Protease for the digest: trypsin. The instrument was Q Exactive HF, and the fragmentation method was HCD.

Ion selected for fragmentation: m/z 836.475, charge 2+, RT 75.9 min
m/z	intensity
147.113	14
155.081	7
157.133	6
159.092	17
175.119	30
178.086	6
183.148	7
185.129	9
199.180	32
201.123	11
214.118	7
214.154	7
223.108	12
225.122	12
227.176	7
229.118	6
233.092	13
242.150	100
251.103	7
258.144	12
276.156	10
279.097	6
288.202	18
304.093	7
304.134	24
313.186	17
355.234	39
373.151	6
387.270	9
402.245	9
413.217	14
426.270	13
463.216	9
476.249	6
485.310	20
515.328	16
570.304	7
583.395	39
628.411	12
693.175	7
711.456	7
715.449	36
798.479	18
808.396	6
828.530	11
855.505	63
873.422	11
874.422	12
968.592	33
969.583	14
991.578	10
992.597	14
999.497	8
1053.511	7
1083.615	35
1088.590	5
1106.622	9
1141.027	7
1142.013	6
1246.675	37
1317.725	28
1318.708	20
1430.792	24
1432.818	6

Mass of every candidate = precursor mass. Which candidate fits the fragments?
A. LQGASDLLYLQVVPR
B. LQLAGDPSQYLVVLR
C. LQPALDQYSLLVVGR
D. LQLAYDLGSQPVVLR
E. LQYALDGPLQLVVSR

Option D. Matched ions (b and y): 4 for A, 9 for B, 3 for C, 15 for D and 6 for E.

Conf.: 0.99
Ion assignments: 157.133 = internal LA-CO | 175.119 = y(1)+ | 185.129 = internal LA | 201.123 = internal DL-CO | 214.154 = a(2)+ | 225.122 = b(2)-NH3+ | 229.118 = internal DL | 242.150 = b(2)+ | 251.103 = internal YD-CO | 258.144 = internal LGS | 279.097 = internal YD | 288.202 = y(2)+ | 313.186 = internal QLA | 355.234 = b(3)+ | 387.270 = y(3)+ | 426.270 = b(4)+ | 463.216 = internal LAYD | 476.249 = internal QLAY | 583.395 = y(5)+ | 711.456 = y(6)+ | 798.479 = y(7)+ | 855.505 = y(8)+ | 968.592 = y(9)+ | 1083.615 = y(10)+ | 1246.675 = y(11)+ | 1317.725 = y(12)+ | 1430.792 = y(13)+